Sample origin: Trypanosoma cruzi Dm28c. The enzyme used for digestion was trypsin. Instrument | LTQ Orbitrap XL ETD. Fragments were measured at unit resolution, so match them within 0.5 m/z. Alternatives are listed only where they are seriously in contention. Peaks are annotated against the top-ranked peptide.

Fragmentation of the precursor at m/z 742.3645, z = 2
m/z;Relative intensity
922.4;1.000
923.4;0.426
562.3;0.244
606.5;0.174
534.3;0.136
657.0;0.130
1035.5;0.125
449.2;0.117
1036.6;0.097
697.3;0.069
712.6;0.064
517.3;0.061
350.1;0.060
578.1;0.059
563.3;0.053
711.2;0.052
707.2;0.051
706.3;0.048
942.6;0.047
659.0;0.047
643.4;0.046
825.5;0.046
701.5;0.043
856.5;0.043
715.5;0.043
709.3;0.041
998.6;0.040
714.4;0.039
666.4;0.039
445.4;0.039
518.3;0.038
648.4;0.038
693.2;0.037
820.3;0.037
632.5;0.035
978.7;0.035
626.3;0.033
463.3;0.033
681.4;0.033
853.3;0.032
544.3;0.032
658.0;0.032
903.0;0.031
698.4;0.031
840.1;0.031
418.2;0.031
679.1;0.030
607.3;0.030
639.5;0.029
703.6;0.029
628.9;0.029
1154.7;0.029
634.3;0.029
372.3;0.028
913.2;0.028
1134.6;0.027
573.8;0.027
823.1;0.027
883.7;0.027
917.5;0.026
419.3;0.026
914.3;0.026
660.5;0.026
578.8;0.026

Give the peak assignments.
350.1 = b3 | 419.3 = y3 | 449.2 = b4 | 517.3 = y4-NH3 | 534.3 = y4 or a5 | 544.3 = b5-H2O | 562.3 = b5 | 563.3 = b5 M+1 | 825.5 = y6 | 922.4 = y7 | 923.4 = y7 M+1 | 1035.5 = y8 | 1036.6 = y8 M+1 | 1134.6 = y9

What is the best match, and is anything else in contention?
  GYEVLPYQDPFR - confident

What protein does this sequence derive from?
DREV methyltransferase (TCDM_01493, V5DQR7), residues 155 to 166.

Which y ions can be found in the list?
y3, y6, y7, y8 and y9.